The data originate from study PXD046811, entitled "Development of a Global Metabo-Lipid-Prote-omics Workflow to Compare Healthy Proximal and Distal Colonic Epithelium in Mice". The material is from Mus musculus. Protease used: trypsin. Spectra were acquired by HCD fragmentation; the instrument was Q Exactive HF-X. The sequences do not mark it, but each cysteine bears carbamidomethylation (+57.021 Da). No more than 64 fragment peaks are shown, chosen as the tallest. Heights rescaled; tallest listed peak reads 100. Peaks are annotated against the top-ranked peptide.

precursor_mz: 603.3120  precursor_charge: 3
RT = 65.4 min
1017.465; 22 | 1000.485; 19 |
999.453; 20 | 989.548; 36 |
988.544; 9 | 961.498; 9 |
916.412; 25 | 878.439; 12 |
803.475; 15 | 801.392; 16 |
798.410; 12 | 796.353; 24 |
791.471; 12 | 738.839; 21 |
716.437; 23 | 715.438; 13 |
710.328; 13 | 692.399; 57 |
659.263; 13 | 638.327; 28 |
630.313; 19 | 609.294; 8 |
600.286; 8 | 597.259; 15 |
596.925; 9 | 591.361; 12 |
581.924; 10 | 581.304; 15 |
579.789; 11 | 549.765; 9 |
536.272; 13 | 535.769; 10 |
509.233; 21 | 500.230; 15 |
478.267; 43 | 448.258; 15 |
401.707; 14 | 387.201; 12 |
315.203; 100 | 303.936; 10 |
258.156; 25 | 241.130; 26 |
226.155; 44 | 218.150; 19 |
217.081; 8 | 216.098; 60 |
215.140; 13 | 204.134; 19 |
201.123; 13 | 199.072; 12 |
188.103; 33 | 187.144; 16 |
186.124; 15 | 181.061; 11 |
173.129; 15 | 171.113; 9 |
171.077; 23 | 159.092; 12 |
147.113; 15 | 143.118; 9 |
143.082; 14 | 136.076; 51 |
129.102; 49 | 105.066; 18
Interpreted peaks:
136.076	immonium Y
187.144	int. TL-28
199.072	int. DT-18
201.123	y2-17
215.140	int. TL
217.081	int. DT
218.150	y2
226.155	int. PK
241.130	b2-17
258.156	b2
315.203	y3
478.267	y4
500.230	b9-18(2+)
509.233	b9(2+)
549.765	b10-18(2+)
581.304	b5
600.286	b11-18(2+)
609.294	b11(2+)
638.327	b6
659.263	int. PPEGYD
692.399	y6
791.471	y7
801.392	b7
916.412	b8
999.453	b9-18
1017.465	b9
ID: TRPPEGYDTVTLYPKA
Certainty: confident, 99%
Mods: none
Formula: C82H126N20O26
Precursor mass error: -0.6 ppm
Share of listed intensity explained: 49%
Backbone bonds with an ion: 11 of 15
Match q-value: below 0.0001
Protein's organism: Mus musculus